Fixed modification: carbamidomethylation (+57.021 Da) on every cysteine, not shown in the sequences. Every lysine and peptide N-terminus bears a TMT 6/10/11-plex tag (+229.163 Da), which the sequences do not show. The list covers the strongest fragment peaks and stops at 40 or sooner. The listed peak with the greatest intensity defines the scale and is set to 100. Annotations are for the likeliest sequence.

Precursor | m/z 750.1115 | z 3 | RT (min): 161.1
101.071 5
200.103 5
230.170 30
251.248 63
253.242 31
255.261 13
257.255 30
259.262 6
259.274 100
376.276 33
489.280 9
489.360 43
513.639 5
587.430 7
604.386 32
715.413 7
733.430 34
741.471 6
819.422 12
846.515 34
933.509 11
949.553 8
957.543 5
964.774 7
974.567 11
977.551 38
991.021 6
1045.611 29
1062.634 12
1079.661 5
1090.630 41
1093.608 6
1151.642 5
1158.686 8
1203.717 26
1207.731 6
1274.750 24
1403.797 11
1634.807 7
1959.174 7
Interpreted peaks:
376.276 → y1 +K
489.360 → y2 +L
604.386 → y3 +D
733.430 → y4 +E
846.515 → y5 +L
974.567 → y6 +Q
1045.611 → y7 +A
1158.686 → y8 +I
587.430 → b1 +K
977.551 → b4 +CTE
489.280 → b4++
1090.630 → b5 +L
1203.717 → b6 +I
1274.750 → b7 +A
715.413 → y4-H2O
957.543 → y6-NH3
949.553 → a4
1062.634 → a5
200.103 → internal-AQ
101.071 → imm Q
230.170 → intact tag
Interpretation: KCTELIAQLEDLK, 0.99
Modifications: only the fixed ones | Elemental formula: C91[13C]12H177N20[15N]3O29S | Mass error: +0.4 ppm | Matched intensity: 57% | Backbone bonds with an ion: 10 of 12 | Precursor neutral mass: 2247.313 Da | Residues the ladder does not order: C2-E4

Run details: Origin (species): Mytilus galloprovincialis. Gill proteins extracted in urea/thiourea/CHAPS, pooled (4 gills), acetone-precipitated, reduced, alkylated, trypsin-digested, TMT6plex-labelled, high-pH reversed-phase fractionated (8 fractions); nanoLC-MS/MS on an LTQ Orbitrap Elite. Recorded for this sample: run type: fraction series; material: gills; mixed conditions: control, solvent control (acetone) and TDCPP 10 µg/L at 7 and 28 days; extract: high pH reversed-phase peptide fraction; fraction: fraction 6. The enzyme used for digestion was trypsin. Run on LTQ Orbitrap Elite.